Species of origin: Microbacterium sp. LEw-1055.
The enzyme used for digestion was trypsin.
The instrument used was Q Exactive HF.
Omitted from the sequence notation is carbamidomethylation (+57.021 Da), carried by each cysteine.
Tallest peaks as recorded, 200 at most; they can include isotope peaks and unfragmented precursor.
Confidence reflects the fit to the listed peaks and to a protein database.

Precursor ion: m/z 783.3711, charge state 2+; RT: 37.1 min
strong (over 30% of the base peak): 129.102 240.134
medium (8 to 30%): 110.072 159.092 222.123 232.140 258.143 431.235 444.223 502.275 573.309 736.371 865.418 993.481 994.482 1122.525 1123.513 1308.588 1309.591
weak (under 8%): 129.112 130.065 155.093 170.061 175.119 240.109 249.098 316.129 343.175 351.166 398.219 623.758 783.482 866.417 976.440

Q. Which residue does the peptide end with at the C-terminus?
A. R (arginine).

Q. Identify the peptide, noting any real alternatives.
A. {"EKWEQEYAAAQGR": 0.99}

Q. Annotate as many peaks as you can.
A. 175.119 y1, 232.140 y2, 431.235 y4, 502.275 y5, 573.309 y6, 736.371 y7, 865.418 y8, 993.481 y9, 1122.525 y10, 1308.588 y11, 258.143 b2, 444.223 b3, 343.175 y3-NH3, 976.440 y9-NH3, 240.134 b2-H2O, 316.129 WE internal, 129.112 R immonium, 159.092 W immonium, 866.417 y8 iso1, 994.482 y9 iso1, 1309.591 y11 iso1